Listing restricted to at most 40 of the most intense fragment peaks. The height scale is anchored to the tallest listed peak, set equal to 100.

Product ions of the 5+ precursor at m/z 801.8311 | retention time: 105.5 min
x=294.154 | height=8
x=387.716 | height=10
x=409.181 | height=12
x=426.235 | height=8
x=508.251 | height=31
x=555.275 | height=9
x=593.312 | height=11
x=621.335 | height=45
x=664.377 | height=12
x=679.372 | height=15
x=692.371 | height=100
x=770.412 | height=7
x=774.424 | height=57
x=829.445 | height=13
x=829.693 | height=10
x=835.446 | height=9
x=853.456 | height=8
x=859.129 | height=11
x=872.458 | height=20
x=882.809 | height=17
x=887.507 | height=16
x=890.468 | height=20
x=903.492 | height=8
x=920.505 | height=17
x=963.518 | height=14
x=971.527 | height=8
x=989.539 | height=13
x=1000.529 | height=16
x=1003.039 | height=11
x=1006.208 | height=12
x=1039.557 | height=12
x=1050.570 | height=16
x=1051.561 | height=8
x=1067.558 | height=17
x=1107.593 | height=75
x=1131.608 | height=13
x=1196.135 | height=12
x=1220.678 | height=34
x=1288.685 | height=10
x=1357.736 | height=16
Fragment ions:
m/z 774.424: y6
m/z 387.716: y6++
m/z 887.507: y7 +L
m/z 1050.570: y8 +Y
m/z 1107.593: y9 +G
m/z 1220.678: y10 +L
m/z 1357.736: y11 +H
m/z 679.372: y11++
m/z 903.492: y15++
m/z 1003.039: y17++ +AQ
m/z 1067.558: y18++ +E
m/z 1131.608: y19++ +K
m/z 1196.135: y20++ +E
m/z 835.446: y21+++ +L
m/z 859.129: y22+++ +A
m/z 882.809: y23+++ +A
m/z 920.505: y24+++ +L
m/z 963.518: y25+++ +E
m/z 1006.208: y26+++ +Q
m/z 294.154: b3 +GHV
m/z 409.181: b4 +D
m/z 508.251: b5 +V
m/z 621.335: b6 +L
m/z 692.371: b7 +A
m/z 890.468: b9 +PT
m/z 989.539: b10 +V
m/z 872.458: b17++
m/z 971.527: b10-H2O
m/z 664.377: a7
m/z 426.235: internal-PTVQ
m/z 555.275: internal-PTVQE
Assignment: GHVDVLAPTVQELAALEKEAQTSFLHLGYLPNQLFR, 99%
Intensity explained: 87%
Source protein: ATP-dependent RNA helicase DDX1 (Ddx1, Q91VR5)
Residues: 703-738
Protein's organism: Mus musculus
Precursor neutral mass: 4004.119 Da
Residues the ladder does not order: G1-V3, P8-T9, A20-Q21, T22-L25, P31-R36

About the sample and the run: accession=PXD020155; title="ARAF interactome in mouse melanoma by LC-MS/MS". This one is from Mus musculus. The sample: strain: NRAS-mutated mouse melanoma cells; material: cultured melanoma cells; medium: HAM F-12 with 10% fetal bovine serum; extract: anti-ARAF immunoprecipitation, on-bead tryptic digest. The protease here was trypsin. Mass spectrometer Q Exactive HF-X, fragmentation HCD.